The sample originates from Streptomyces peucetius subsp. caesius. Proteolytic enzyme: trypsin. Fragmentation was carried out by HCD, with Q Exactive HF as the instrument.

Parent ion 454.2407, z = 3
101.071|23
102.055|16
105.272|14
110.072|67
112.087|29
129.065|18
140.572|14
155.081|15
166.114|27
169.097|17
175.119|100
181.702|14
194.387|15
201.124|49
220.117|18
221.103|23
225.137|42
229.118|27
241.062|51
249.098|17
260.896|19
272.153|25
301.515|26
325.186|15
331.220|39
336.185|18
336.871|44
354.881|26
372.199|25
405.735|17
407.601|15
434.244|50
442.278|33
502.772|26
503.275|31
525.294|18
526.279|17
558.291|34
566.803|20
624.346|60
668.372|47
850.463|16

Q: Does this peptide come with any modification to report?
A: No modifications to list.

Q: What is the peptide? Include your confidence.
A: VEQHGPAVPDRR
Posterior probability: 0.99

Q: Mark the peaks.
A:
- y1, 175.119
- imm. H, 110.072
- y8^2, 434.244
- a2, 201.124
- y2, 331.220
- y10-NH3^2, 558.291
- y9^2+i, 503.275
- imm. R-NH3, 112.087
- b2, 229.118
- y2^2, 166.114
- y9^2, 502.772
- y4^2, 272.153
- imm. Q, 101.071
- y10^2, 566.803
- y4-H2O, 525.294
- PA internal, 169.097
- y7^2, 405.735
- imm. E, 102.055
- GPAV internal, 325.186
- GP internal, 155.081

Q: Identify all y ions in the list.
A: y1, y2, y4, y7, y8, y9 and y10.

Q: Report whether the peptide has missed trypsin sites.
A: 1, located after R11.

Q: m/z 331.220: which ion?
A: What appears at m/z 331.220 is y2, namely the last 2 residues (RR), charge 1+.

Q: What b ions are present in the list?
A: b2.